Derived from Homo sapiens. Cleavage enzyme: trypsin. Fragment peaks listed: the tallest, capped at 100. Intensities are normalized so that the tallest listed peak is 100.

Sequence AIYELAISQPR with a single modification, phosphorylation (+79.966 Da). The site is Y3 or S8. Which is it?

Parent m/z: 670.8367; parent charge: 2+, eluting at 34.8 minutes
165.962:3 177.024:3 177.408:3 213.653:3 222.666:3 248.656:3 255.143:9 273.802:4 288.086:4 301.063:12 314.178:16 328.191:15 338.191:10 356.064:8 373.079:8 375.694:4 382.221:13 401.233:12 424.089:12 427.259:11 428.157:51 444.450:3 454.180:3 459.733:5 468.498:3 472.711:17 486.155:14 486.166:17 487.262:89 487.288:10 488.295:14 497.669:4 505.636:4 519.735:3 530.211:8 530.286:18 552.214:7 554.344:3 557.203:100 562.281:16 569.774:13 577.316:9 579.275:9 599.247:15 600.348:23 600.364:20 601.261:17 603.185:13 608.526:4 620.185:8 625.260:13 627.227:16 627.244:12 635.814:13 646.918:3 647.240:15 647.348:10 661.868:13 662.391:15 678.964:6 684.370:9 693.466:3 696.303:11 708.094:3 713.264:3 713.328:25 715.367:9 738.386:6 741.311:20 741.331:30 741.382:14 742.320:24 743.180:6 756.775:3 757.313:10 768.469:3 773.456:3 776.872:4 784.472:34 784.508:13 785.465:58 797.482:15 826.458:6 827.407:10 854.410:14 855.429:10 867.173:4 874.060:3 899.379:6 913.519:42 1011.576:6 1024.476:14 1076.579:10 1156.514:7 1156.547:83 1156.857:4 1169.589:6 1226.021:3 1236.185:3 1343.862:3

The site is Y3, and the peptide is written AIY[Phospho]ELAISQPR. The observation of b3 at 428.157, y4 at 487.262 and b4 at 557.203 is consistent with Y3 and inconsistent with S8.

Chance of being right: 99%
Peaks accounted for: y2-NH3 at 255.143, y3-H2O at 382.221, int(ELAI) at 427.259, b3 at 428.157, int(IY[Phospho]E) at 486.166, y4 at 487.262, b4 at 557.203, y9-H2O²⁺ at 569.774, int(IY[Phospho]EL) at 599.247, y5 at 600.348, a6 at 713.328, b6 at 741.331, y7 at 784.472, b7 at 854.410, y8 at 913.519, y9 at 1156.547